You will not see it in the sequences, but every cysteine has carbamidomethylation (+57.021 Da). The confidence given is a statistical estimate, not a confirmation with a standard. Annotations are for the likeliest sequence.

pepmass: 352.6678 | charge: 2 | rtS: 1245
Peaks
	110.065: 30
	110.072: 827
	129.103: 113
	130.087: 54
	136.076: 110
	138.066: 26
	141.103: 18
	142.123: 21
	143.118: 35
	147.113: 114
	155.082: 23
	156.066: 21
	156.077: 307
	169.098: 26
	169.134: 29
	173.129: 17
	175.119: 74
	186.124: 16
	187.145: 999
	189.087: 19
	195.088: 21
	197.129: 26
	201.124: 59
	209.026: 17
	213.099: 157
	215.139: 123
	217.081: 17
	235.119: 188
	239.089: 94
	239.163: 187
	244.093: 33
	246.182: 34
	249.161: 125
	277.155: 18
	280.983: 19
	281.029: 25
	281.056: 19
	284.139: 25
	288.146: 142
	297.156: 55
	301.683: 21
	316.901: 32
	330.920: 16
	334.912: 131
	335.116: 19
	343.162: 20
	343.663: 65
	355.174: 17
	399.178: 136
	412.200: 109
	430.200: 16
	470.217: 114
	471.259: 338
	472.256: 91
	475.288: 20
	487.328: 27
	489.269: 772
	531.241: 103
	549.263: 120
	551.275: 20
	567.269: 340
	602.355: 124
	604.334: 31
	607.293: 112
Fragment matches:
  156.08 y1
  213.10 y2
  399.18 y3
  470.22 y4
  567.27 y5
  284.14 y5^2+
  235.12 b2
  549.26 b5
  138.07 y1-H2O
  195.09 y2-H2O
  288.15 b3-H2O
  343.66 p-H2O^2+
  412.20 PAWG internal
  110.07 imm(H)
Plausible peptides:
1. HPAWGH (fairly confident, 95%)
Bonds covered: 5 of 5 | Taxon: Homo sapiens

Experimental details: Sample organism: Homo sapiens. Dissociation method: HCD.